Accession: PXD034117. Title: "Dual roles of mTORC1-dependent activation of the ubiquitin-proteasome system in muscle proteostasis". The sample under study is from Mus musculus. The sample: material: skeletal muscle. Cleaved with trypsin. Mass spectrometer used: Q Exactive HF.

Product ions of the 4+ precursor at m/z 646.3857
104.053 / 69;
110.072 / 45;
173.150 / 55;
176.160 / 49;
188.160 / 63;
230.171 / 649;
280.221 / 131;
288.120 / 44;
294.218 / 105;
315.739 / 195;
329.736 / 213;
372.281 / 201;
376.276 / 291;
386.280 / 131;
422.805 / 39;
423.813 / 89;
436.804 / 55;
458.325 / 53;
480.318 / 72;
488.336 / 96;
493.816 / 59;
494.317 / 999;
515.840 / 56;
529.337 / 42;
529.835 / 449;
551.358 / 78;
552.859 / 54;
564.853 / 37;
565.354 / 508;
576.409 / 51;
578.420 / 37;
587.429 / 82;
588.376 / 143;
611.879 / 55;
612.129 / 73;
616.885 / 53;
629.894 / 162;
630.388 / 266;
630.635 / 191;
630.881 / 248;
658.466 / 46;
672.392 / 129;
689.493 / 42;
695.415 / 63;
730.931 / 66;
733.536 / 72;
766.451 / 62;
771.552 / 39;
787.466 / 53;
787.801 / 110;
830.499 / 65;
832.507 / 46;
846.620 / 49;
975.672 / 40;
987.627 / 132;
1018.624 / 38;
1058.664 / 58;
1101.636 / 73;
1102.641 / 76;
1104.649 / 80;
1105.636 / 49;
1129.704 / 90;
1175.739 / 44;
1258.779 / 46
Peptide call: [TMT6plex]-K[TMT6plex]AITDAAMM[Oxidation]AEELK[TMT6plex]K[TMT6plex]
Probability correct: 0.90
Lower-ranked matches: [TMT6plex]-K[TMT6plex]AITDAAM[Oxidation]MAEELK[TMT6plex]K[TMT6plex] 0.10
Positional isomers that this scan does not fully resolve.
PTMs: a TMT 6/10/11-plex tag on the N-terminus, a TMT 6/10/11-plex tag on K1, oxidation on M9, a TMT 6/10/11-plex tag on K14 and a TMT 6/10/11-plex tag on K15
Formula: C102[13C]16H204N22[15N]4O32S2
Monoisotopic mass: 2581.4995 Da
Mass error: +5.5 ppm
Bond coverage: 14 of 14
Precursor neutral mass: 2581.514 Da
Peak identities, assuming the first: M immonium (104.05), intact tag (230.17), internal-TDA (288.12), b1++ (294.22), b2++ (329.74), y1 (376.28), b3++ (386.28), y3++ (423.81), b4++ (436.80), y4++ (488.34), b5++ (494.32), b6++ (529.84), y5++ (552.86), b7++ (565.35), b1 (587.43), y6++ (588.38), prec-CH4SO++++ (630.39), prec-CH4SO++++ 13C (630.64), b8++ (630.88), b2 (658.47), y2 (733.54), b3 (771.55), y3 (846.62), y4 (975.67), b5 (987.63), b6 (1058.66), b7 (1129.70), y6 (1175.74), y7-CH4SO (1258.78)